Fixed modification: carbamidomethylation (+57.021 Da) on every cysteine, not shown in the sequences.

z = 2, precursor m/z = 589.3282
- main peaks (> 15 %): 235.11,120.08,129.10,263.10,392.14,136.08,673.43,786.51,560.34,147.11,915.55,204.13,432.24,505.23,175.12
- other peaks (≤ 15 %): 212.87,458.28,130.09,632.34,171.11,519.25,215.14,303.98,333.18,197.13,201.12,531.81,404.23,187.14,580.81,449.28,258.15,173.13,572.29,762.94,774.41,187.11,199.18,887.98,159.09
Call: DFELIKVEGK, probability 99%
PTMs: none; Molecular formula: C54H88N12O17; Precursor mass error: +2.4 ppm; Intensity explained: 70%; From protein: T-complex protein 1 subunit epsilon (CCT5, P48643); Location: 205-214; Species: Homo sapiens; Cleavage: one end was not made by the enzyme
Annotated peaks: 147.11 = y(1), 204.13 = y(2), 333.18 = y(3), 432.24 = y(4), 560.34 = y(5), 673.43 = y(6), 786.51 = y(7), 915.55 = y(8), 458.28 = y(8)^2, 531.81 = y(9)^2, 263.10 = b(2), 392.14 = b(3), 505.23 = b(4), 129.10 = y(1)-18, 130.09 = y(1)-17, 187.11 = y(2)-17, 449.28 = y(8)-18^2, 235.11 = a(2), 580.81 = precursor-17^2, 120.08 = immonium F

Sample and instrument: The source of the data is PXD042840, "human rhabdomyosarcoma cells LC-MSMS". Sample from Homo sapiens. Conditions of this sample: strain: RD cell line; EV-A71 strain H; material: cells; medium: DMEM with 2% FBS; treatment: EV-A71 infection + vehicle (PBS); dose: MOI 0.01; time: 24 h. Digestion: trypsin. Measured on Q Exactive HF (HCD).